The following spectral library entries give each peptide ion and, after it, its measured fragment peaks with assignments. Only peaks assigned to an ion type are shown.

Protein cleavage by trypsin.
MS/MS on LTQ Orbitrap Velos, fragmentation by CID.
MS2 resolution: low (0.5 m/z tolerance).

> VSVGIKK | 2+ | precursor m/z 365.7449
147.07	8	y1
159.10	15	a2
187.08	25	b2
268.14	15	b3-H2O
272.65	14	y5 2+
275.28	7	y2
316.36	26	y6 2+
356.65	100	parent-H2O 2+
388.37	5	y3
445.37	43	y4
446.32	13	y4 iso1
456.42	9	b5
544.41	77	y5
545.41	25	y5 iso1
584.41	3	b6
631.46	50	y6
632.57	13	y6 iso1
Estimated confidence: very strong

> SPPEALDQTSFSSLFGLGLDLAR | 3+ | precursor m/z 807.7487
359.30	11	y3
474.28	28	y4
482.22	5	b5
569.38	6	y5-H2O
578.40	9	b11-H2O 2+
587.36	45	y5
588.40	7	y5 iso1
595.38	27	b6
626.49	7	y6-H2O
630.85	6	b12 2+
644.42	100	y6
645.45	20	y6 iso1
665.30	12	b13-H2O 2+
710.44	5	b7
722.09	70	b14-H2O 2+
730.95	12	b14 2+
740.53	7	y7-NH3
757.49	15	y7
758.52	5	y7 iso1
795.54	26	b15-H2O 2+
814.66	34	y8
815.55	11	y8 iso1
833.13	59	b16 2+
838.52	12	b8
839.51	5	b8 iso1
880.64	20	b17-H2O 2+
889.66	89	b17 2+
918.24	76	b18 2+
939.55	14	b9
961.62	58	y9
962.62	16	y9 iso1
974.48	36	b19 2+
1008.55	6	b10-H2O
1026.46	8	b10
1031.99	15	b20 2+
1070.64	10	y20 2+
1074.82	5	y10
1088.80	51	b21 2+
1110.28	21	y21-H2O 2+
1124.33	87	b22 2+
1173.60	19	b11
1174.63	8	b11 iso1
1260.69	6	b12
1329.69	17	b13-H2O
1330.69	6	b13-H2O iso1
1460.80	12	b14
1461.73	6	b14 iso1
1607.85	5	b15
1664.80	9	b16
Estimated confidence: very strong

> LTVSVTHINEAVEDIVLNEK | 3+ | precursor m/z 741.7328
390.21	34	y3
391.28	5	y3 iso1
503.32	37	y4
504.36	5	y4 iso1
574.53	16	b11-H2O 2+
583.52	29	b11 2+
602.42	38	y5
603.46	8	y5 iso1
624.09	25	b12-H2O 2+
633.05	23	b12 2+
688.49	9	b13-H2O 2+
697.57	23	b13 2+
715.53	14	y6
716.57	4	y6 iso1
755.14	27	b14 2+
802.67	26	b15-H2O 2+
811.72	38	b15 2+ or y14 2+
830.52	31	y7
831.55	8	y7 iso1
852.19	37	b16-H2O 2+
861.17	84	b16 2+
917.74	100	b17 2+
955.81	16	y17 2+
959.57	46	y8
960.52	18	y8 iso1
1005.40	34	y18 2+
1039.30	9	b19 2+
1058.59	10	y9
1094.78	6	b10
1165.67	13	b11
1166.58	6	b11 iso1
1264.79	7	b12
Estimated confidence: very strong

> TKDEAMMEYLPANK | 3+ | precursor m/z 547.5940
353.22	12	y6 2+
404.21	14	b7 2+
429.22	100	y4
430.27	13	y4 iso1
468.72	43	b8 2+
483.27	32	y8 2+
524.37	21	y5-H2O
597.72	10	b10-H2O 2+
606.87	89	b10 2+
658.32	5	b6-H2O
676.26	36	b6
677.35	8	b6 iso1
705.42	57	y6
748.03	17	b13 2+
807.33	13	b7
808.34	6	b7 iso1
834.42	22	y7
835.46	7	y7 iso1
936.35	14	b8
965.54	6	y8
Estimated confidence: very strong

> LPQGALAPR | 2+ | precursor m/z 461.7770
183.10	2	a2
211.09	3	b2
272.12	7	y2
339.22	2	b3
343.20	9	y3
347.82	19	y7-H2O 2+
356.82	6	y7 2+
405.35	100	y8 2+
456.30	6	y4
527.24	7	y5
580.34	4	b6
581.50	1	b6 iso1
584.36	22	y6
585.37	5	y6 iso1
651.38	3	b7
695.43	2	y7-NH3
712.44	20	y7
713.43	6	y7 iso1
Estimated confidence: very strong